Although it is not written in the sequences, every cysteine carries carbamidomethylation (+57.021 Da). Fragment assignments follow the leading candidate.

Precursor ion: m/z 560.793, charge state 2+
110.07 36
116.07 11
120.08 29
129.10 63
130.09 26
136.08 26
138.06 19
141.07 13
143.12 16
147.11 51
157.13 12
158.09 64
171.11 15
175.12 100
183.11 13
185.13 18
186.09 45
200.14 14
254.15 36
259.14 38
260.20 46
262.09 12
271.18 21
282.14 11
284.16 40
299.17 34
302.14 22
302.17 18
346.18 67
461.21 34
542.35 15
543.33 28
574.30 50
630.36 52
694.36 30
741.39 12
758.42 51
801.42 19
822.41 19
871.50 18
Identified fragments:
158.09: a2
175.12: y1
186.09: b2
271.18: a3
282.14: b3-NH3
299.17: b3
630.36: y6-CH4SO
694.36: y6
758.42: y7-CH4SO
822.41: y7
871.50: y8-CH4SO
Peptide: NALQSATLM(ox)R [90%]
Intensity explained: 36% | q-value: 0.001 | Precursor neutral mass: 1119.571 Da

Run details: The study covers Spodoptera frugiperda and Trichoplusia ni. Recorded for this sample: strain: Sf21; material: cells; extract: tryptic peptides, high pH reversed-phase prefractionated; method: MaxQuant Andromeda peak list, HCD FTMS. Digestion: trypsin. Fragment peaks have been charge-reduced to 1+ wherever their charge could be determined.